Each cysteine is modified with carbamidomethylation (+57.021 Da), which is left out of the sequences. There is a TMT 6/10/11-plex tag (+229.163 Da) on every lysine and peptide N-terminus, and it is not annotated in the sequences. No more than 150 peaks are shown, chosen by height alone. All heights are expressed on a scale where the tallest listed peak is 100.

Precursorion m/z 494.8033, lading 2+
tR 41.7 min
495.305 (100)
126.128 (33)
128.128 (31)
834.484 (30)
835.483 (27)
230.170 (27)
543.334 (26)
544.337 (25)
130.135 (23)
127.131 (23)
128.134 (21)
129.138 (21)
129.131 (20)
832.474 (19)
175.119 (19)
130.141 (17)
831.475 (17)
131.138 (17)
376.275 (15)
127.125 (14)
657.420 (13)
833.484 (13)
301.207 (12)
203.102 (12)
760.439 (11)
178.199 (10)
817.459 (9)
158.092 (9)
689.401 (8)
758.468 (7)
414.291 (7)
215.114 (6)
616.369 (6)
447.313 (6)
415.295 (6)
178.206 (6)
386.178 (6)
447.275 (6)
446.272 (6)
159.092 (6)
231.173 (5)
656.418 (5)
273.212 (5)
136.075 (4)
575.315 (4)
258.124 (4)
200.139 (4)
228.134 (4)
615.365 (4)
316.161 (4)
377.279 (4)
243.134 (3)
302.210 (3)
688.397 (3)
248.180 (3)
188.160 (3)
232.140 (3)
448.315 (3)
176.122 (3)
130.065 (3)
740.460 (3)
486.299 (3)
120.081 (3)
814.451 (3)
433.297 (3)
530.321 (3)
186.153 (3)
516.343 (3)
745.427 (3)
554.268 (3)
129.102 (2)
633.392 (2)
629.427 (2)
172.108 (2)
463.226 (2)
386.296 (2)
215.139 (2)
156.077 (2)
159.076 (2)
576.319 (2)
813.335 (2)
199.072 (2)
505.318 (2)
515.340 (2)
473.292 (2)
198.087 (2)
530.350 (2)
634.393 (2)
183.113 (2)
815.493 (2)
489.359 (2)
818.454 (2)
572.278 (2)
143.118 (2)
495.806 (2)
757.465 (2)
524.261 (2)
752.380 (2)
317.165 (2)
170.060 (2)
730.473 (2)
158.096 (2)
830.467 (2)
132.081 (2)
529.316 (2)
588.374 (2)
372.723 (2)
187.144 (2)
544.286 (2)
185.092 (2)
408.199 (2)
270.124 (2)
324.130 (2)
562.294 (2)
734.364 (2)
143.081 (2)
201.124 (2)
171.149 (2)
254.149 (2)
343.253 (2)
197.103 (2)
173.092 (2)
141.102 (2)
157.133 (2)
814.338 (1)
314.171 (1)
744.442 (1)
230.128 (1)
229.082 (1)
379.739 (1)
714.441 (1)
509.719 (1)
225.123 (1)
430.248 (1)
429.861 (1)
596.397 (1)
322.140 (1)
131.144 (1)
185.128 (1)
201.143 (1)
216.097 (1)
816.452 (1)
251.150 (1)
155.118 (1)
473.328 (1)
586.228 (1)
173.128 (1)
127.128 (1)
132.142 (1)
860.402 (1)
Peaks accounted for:
175.119 → y1
232.140 → y2
446.272 → y4
575.315 → y5
688.397 → y6
301.207 → b1
414.291 → b2
543.334 → b3
656.418 → b4
757.465 → b5
158.092 → y1-NH3
215.114 → y2-NH3
316.161 → y3-NH3
273.212 → a1
386.296 → a2
515.340 → a3
230.170 → whole tag
126.128 → reporter ion
127.125 → reporter ion
127.128 → reporter ion
127.131 → reporter ion
128.128 → reporter ion
128.134 → reporter ion
129.131 → reporter ion
129.138 → reporter ion
130.135 → reporter ion
130.141 → reporter ion
131.138 → reporter ion
131.144 → reporter ion
132.142 → reporter ion M+1
176.122 → y1 M+1
231.173 → whole tag M+1
302.210 → b1 M+1
576.319 → y5 M+1
Candidate peptides:
  ALELTGR 98%
Mods: only the fixed ones; Precursor error: +0.5 ppm; Bonds covered: 6 of 6; Organism: Mus musculus; Order not fixed by the main ion series: none

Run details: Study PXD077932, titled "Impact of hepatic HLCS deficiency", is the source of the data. The material is from Mus musculus. The sample: run type: fraction series; material: liver; genotype: Hlcs floxed; time: 24 h fasted; tmt mix: eGFP-injected control and iCre-injected Hlcs liver knockout; fraction: 13. Protein cleavage by trypsin. MS/MS on Orbitrap Fusion Lumos, fragmentation by HCD.